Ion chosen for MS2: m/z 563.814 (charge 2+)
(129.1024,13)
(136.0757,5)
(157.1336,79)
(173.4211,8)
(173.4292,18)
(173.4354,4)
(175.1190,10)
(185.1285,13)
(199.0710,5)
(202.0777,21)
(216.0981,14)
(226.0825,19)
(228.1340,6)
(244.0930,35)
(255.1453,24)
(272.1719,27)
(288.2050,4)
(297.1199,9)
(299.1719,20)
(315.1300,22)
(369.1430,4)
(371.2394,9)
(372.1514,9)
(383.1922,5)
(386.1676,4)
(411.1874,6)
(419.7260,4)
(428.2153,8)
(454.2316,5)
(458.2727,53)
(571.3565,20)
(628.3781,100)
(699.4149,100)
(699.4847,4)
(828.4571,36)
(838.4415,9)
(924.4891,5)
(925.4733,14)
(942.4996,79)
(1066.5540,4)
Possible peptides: {"AINEAGISVPR": "99%"}
Mods: none; Matched intensity: 86%; Cleavages seen: 9 of 10; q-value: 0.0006; Neutral mass: 1125.613 Da; Residues whose order the peaks leave open: A1-I2
Fragment matches: [(157.1336, "a2+"), (175.1190, "y1+"), (185.1285, "b2+"), (216.0981, "internal-NE-CO"), (226.0825, "internal-NE-H2O"), (228.1340, "internal-IN"), (244.0930, "internal-NE"), (255.1453, "y2-NH3+"), (272.1719, "y2+"), (297.1199, "internal-NEA-H2O"), (299.1719, "b3+"), (315.1300, "internal-NEA"), (371.2394, "y3+"), (372.1514, "internal-NEAG"), (411.1874, "b4-NH3+"), (428.2153, "b4+"), (458.2727, "y4+"), (571.3565, "y5+"), (628.3781, "y6+"), (699.4149, "y7+"), (828.4571, "y8+"), (924.4891, "y9-H2O+"), (925.4733, "y9-NH3+"), (942.4996, "y9+")]

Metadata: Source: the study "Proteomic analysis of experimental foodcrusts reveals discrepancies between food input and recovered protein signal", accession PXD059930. Foodcrust extracted in 6 M GuHCl, reduced/alkylated (TCEP/CAA), SP3 bead clean-up, trypsin digestion, C18 ZipTip desalting; nanoLC C18 on Orbitrap Fusion, positive mode DDA top12, HCD. Protease for the digest: trypsin. How were the spectra acquired? On Orbitrap Fusion, using HCD.